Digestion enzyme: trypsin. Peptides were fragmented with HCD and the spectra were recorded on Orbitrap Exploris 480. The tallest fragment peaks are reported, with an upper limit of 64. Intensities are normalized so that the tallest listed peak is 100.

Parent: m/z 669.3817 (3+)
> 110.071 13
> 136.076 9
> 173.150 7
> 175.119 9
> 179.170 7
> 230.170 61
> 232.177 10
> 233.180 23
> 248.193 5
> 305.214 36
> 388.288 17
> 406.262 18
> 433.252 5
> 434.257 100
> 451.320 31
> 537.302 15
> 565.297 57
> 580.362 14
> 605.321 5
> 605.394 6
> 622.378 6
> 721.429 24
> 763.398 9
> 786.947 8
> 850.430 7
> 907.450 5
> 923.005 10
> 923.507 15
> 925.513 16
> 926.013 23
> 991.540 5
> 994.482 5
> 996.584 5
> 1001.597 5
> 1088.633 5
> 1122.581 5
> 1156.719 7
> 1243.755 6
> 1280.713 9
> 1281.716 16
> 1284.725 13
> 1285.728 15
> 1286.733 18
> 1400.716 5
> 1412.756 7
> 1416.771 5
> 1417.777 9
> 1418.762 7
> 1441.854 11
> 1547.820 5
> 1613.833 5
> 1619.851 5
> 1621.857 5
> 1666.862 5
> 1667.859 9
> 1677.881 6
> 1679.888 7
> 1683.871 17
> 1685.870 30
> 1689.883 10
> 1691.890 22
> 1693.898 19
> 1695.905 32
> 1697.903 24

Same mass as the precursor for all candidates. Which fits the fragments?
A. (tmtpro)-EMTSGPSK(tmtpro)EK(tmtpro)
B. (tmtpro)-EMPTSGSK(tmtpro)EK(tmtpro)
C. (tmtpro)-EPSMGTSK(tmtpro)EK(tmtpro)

B, which is (tmtpro)-EMPTSGSK(tmtpro)EK(tmtpro).

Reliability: 0.99
Assignments: {"305.214": "cleaved tag", "406.262": "a1", "434.257": "b1", "451.320": "y1", "537.302": "a2", "565.297": "b2", "580.362": "y2", "622.378": "y6(2+)", "721.429": "y8(2+)", "763.398": "b4", "786.947": "y9(2+)", "850.430": "b5", "907.450": "b6", "994.482": "b7", "1156.719": "y5", "1243.755": "y6", "1441.854": "y8"}